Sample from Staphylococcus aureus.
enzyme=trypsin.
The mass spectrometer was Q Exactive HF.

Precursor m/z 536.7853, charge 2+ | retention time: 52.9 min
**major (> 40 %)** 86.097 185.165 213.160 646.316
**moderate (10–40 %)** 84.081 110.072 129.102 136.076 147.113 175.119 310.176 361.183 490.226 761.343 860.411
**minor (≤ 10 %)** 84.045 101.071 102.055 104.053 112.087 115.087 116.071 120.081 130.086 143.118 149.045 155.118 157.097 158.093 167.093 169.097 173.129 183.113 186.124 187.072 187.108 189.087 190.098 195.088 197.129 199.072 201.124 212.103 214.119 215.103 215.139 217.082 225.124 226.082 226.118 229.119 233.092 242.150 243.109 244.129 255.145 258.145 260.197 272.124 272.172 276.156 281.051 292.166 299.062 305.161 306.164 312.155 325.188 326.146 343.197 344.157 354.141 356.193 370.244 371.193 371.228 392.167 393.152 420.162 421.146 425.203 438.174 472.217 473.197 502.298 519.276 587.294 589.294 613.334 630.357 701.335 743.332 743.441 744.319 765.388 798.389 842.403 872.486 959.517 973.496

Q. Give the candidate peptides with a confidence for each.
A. {"VLVDGVEGER": "high"}

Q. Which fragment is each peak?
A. 84.045 (immonium E-H2O); 86.097 (immonium L/I); 102.055 (immonium E); 112.087 (immonium R-NH3); 129.102 (GV-CO internal); 157.097 (GV internal); 158.093 (y1-NH3); 175.119 (y1); 185.165 (a2); 187.072 (EG internal); 187.108 (VD-CO internal); 213.160 (b2); 215.103 (VD internal); 229.119 (VE internal); 272.124 (VDG internal); 344.157 (y3-NH3); 361.183 (y3); 371.193 (VDGV internal); 472.217 (y4-H2O); 473.197 (y4-NH3); 490.226 (y4); 589.294 (y5); 646.316 (y6); 743.332 (y7-H2O); 744.319 (y7-NH3); 761.343 (y7); 842.403 (y8-H2O); 860.411 (y8); 973.496 (y9)
Another precursor seems to contribute: LSELQNQLK/2 at m/z 536.80, with 147.113 (y1); 201.124 (b2); 260.197 (y2); 502.298 (y4); 630.357 (y5); 743.441 (y6); 872.486 (y7); 959.517 (y8)